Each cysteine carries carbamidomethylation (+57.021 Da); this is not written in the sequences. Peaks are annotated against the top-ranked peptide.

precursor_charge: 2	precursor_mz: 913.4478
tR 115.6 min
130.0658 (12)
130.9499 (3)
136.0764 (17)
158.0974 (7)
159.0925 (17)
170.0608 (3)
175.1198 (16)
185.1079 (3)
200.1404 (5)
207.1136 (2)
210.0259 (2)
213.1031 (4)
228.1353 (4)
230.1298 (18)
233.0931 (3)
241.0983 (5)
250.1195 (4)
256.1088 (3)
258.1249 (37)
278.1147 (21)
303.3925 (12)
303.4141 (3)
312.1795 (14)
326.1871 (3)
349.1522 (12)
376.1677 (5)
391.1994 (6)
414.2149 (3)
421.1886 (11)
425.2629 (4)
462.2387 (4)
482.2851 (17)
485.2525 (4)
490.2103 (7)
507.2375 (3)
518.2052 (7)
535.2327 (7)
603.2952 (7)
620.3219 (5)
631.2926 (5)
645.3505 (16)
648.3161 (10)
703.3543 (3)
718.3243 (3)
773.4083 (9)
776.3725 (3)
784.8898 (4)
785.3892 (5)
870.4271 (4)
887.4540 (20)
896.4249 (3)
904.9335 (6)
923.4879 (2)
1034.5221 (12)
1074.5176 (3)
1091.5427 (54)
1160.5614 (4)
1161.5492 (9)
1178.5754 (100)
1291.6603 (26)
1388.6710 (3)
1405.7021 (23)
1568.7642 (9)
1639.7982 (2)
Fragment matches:
immonium Y 136.0764
immonium W 159.0925
y1 175.1198
int NL-CO 200.1404
int NL 228.1353
a2 230.1298
int YN-CO 250.1195
b2 258.1249
int YN 278.1147
y2 312.1795
int AYN 349.1522
int YNL 391.1994
b3 421.1886
y3 425.2629
int AYNL 462.2387
y4 482.2851
a4 507.2375
b4-NH3 518.2052
b4 535.2327
a5 620.3219
b5-NH3 631.2926
y5 645.3505
b5 648.3161
y12^2+ 703.3543
b6-NH3 718.3243
y6 773.4083
y13-NH3^2+ 776.3725
y13^2+ 784.8898
y13^2+ M+1 785.3892
y7-NH3 870.4271
y7 887.4540
prec-NH3^2+ 904.9335
y8 1034.5221
y9-NH3 1074.5176
y9 1091.5427
y10-H2O 1160.5614
y10-NH3 1161.5492
y10 1178.5754
y11 1291.6603
y12-NH3 1388.6710
y12 1405.7021
y13 1568.7642
y14 1639.7982
Candidate: WAYNLSGFNQYGLHR
Chance of being right: 99%
Mods: none
Elemental formula: C85H116N24O22
Error: +6.3 ppm
Cleavages seen: 14 of 14
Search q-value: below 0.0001
Protein: Cytochrome b-c1 complex subunit 7 (UQCR-14, Q9VXI6)
Taxon: Drosophila melanogaster
Neutral mass: 1824.881 Da
Residues whose order the peaks leave open: none

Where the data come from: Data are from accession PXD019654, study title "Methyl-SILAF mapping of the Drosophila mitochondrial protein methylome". Biological source: Drosophila melanogaster. Digestion of the proteins employed trypsin. Frag. method: HCD.